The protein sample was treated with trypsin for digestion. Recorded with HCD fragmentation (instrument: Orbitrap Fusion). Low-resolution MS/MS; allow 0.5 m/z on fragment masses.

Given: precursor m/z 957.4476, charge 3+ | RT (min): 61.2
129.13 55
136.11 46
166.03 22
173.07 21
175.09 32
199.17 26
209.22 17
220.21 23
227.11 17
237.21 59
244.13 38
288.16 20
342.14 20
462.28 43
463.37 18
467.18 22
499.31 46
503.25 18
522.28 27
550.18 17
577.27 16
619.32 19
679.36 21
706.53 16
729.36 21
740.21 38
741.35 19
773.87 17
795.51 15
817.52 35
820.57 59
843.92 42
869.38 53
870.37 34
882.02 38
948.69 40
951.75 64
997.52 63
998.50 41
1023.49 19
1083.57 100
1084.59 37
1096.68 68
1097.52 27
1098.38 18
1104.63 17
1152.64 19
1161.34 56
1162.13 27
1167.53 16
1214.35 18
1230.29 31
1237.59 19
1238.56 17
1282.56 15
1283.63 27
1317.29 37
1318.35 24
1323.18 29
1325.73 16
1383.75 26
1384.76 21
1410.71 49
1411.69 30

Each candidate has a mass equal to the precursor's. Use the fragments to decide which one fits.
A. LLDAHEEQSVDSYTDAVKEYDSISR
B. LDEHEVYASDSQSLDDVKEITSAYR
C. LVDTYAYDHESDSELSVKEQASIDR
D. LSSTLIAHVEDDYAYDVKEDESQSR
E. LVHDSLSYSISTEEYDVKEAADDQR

Which one? A, LLDAHEEQSVDSYTDAVKEYDSISR. Matched b and y ions by option: 21 for A, 2 for B, 3 for C, 3 for D and 4 for E.

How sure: secure, 99%
Assignments: 136.11 = Imm-Y, 175.09 = y1, 199.17 = a2, 209.22 = b2-H2O, 227.11 = b2, 342.14 = b3, 462.28 = y4, 463.37 = y4 M+1, 499.31 = y8++, 522.28 = a5, 550.18 = b5, 577.27 = y5, 619.32 = b11++, 679.36 = b6, 740.21 = y6, 741.35 = y6 M+1, 773.87 = y13++, 817.52 = y14++, 869.38 = y7, 870.37 = y7 M+1, 882.02 = y23+++, 951.75 = p-H2O+++, 997.52 = y8, 998.50 = y8 M+1, 1023.49 = b9, 1096.68 = y19++ or y9, 1161.34 = y20++, 1167.53 = y10, 1237.59 = b11, 1238.56 = b11 M+1, 1282.56 = y11, 1383.75 = y12, 1384.76 = y12 M+1